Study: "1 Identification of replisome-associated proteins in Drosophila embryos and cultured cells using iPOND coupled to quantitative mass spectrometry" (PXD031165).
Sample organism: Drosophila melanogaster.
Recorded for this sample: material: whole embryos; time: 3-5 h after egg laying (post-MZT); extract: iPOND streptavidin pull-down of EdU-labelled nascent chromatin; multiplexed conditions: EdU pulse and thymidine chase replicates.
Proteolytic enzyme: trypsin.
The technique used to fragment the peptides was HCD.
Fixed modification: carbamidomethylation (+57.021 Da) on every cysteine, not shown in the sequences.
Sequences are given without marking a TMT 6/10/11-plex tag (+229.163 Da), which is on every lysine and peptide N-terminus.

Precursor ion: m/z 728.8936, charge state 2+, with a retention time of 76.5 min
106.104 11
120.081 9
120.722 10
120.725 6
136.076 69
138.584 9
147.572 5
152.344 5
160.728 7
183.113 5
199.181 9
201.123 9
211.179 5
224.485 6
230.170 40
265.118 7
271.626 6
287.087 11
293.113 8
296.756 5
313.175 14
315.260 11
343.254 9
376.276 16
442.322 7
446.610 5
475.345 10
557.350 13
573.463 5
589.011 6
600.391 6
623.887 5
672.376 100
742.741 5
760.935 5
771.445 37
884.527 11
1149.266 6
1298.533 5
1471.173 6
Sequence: LVDDVIYEVY [95%]
Mods: only the fixed ones; Formula: C66[13C]4H106N11[15N]O21; Calculated monoisotopic mass: 1455.7700 Da; Share of listed intensity explained: 59%; Cleavages seen: 6 of 9; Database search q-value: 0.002; Precursor neutral mass: 1455.773 Da; Residues whose order the peaks leave open: Y7-Y10
Fragment annotation: 343.254 -> b1 | 442.322 -> b2 | 557.350 -> b3 | 672.376 -> b4 | 771.445 -> b5 | 884.527 -> b6 | 315.260 -> a1 | 265.118 -> internal YE-CO | 293.113 -> internal YE | 136.076 -> Imm-Y | 230.170 -> whole tag